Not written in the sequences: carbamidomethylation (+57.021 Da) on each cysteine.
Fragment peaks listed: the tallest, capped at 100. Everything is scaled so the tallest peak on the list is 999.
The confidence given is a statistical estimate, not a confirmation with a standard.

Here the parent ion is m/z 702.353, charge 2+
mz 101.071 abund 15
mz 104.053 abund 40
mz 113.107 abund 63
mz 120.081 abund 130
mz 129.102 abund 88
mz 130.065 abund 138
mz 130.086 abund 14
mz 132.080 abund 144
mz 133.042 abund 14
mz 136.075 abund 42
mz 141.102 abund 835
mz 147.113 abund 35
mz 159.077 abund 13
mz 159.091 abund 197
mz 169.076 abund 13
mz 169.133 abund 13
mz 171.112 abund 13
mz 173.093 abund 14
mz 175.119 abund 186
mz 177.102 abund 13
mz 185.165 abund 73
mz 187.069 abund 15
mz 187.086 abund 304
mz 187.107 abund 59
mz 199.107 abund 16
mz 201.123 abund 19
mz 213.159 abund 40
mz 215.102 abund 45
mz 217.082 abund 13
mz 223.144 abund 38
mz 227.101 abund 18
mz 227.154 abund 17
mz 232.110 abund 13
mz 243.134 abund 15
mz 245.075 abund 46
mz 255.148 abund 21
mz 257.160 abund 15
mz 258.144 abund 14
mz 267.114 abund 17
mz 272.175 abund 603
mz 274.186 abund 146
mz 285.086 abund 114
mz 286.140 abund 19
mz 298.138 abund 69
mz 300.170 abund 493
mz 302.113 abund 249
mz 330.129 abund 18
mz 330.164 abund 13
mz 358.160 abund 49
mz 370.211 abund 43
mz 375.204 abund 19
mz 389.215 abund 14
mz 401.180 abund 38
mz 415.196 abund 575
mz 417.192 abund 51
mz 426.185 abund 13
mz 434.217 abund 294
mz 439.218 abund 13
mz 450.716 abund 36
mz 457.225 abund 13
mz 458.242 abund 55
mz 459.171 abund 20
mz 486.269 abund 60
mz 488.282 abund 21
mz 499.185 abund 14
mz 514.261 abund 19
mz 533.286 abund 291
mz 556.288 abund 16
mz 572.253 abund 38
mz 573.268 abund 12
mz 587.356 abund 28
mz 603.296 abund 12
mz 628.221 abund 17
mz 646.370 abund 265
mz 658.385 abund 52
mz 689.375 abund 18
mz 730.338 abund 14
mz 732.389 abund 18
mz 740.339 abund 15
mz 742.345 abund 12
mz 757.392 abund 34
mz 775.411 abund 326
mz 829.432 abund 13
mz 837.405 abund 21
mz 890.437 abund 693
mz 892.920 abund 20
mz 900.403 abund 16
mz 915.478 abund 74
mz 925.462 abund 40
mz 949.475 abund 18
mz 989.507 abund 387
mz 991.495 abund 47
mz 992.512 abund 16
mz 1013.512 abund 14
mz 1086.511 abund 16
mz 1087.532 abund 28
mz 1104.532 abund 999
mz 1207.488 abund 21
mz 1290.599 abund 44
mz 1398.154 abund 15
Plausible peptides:
- LWDVDELVCVR: 99%
Elemental formula: C62H98N16O19S | Bond coverage: 9 of 10 | Species: Homo sapiens | Observed mass: 1402.691 Da
Peak labels: imm(C(cam)) 133.042 | imm(W) 159.091 | y1 175.119 | int LV-CO 185.165 | int DV-CO 187.107 | int LV 213.159 | int DV 215.102 | int DE-CO 217.082 | int EL 243.134 | int DE 245.075 | y2-NH3 257.160 | a2 272.175 | y2 274.186 | b2 300.170 | int WD 302.113 | int DVD 330.129 | int DEL 358.160 | int WDV 401.180 | b3 415.196 | y3-NH3 417.192 | y3 434.217 | int VDEL 457.225 | int DVDE 459.171 | a4 486.269 | b4 514.261 | y4 533.286 | y5 646.370 | y6 775.411 | y7 890.437 | y8 989.507 | y9 1104.532

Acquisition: Organism(s): Homo sapiens. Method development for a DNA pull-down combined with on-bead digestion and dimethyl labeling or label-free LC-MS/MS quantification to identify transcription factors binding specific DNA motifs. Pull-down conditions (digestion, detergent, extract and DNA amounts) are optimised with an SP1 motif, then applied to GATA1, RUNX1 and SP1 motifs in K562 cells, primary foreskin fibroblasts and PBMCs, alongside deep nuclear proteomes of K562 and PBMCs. Sample details: strain: K562; treatment: none (nuclear proteome); extract: nuclear extract, FASP digest; method: label-free, SAX fractionation; fraction: SAX pH 3. The spectra were recorded with HCD fragmentation.